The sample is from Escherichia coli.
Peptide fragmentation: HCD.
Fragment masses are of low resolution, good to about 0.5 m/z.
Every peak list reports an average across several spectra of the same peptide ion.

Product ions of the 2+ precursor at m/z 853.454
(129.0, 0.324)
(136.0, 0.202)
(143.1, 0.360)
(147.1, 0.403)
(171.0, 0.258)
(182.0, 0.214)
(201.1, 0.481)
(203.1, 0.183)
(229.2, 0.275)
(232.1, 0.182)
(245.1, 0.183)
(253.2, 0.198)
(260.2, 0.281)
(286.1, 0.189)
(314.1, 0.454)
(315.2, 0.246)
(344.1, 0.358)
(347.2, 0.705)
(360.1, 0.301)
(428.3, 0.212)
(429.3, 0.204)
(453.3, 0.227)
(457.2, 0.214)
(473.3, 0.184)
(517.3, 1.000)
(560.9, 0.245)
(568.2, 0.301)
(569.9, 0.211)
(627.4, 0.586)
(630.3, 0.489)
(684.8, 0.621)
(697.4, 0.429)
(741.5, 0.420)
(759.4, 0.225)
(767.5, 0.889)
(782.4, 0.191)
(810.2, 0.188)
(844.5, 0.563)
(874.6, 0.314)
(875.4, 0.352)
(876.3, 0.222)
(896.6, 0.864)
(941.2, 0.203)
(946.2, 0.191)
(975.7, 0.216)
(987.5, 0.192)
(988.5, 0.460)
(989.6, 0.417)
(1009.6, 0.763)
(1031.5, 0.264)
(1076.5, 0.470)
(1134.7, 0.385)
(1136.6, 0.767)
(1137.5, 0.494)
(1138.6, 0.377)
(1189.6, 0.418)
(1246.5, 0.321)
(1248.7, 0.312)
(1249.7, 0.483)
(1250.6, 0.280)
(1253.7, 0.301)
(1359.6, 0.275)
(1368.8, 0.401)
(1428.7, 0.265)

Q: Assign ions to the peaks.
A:
147.1  y1+ +K
260.2  y2+ +L
347.2  y3+ +S
517.3  y5+ +GI
630.3  y6+ +L
767.5  y7+ +H
896.6  y8+ +E
1009.6  y9+ +L
569.9  y10++ +E
1253.7  y11+ +D
627.4  y11++
1368.8  y12+ +D
684.8  y12++
741.5  y13++ +L
453.3  b4+
568.2  b5+ +D
697.4  b6+ +E
1076.5  b9+ +LEH
1189.6  b10+ +L
1246.5  b11+ +G
1359.6  b12+ +I
129.0  y1-H2O+
560.9  y10-H2O++
1428.7  b13-H2O+
782.4  a7+
844.5  p-H2O++

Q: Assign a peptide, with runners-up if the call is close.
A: Q(pyro)ILDDELEHLGISLK
Certainty: secure, 99%